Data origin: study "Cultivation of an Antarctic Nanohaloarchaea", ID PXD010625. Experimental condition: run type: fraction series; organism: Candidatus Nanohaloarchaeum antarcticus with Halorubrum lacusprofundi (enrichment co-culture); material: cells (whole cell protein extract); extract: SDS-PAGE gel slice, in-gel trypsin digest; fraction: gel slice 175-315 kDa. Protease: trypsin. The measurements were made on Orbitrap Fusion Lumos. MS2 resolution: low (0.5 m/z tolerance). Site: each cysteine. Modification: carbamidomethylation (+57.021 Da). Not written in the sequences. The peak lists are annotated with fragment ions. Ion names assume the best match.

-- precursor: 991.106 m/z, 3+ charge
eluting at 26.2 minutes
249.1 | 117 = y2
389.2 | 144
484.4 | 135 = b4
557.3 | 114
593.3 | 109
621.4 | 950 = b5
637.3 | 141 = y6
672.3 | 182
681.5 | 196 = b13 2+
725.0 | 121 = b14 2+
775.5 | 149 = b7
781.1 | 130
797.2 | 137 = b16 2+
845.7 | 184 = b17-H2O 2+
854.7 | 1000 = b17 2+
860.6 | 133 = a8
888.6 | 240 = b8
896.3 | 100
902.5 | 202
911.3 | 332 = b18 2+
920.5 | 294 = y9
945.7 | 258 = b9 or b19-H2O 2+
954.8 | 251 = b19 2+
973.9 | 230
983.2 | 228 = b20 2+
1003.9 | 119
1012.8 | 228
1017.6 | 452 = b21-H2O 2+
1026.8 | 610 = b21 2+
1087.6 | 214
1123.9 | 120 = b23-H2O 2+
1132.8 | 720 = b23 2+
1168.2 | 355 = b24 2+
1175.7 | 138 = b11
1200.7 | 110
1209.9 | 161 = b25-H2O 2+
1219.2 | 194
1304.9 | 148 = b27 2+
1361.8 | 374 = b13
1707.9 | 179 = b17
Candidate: VRVEHPGIGTEGESGSDISGSPDATGDDTE
How sure: confident
PTMs: none
Theoretical neutral mass: 2970.2963 Da
Matched intensity: 80%
Bond coverage: 17 of 29
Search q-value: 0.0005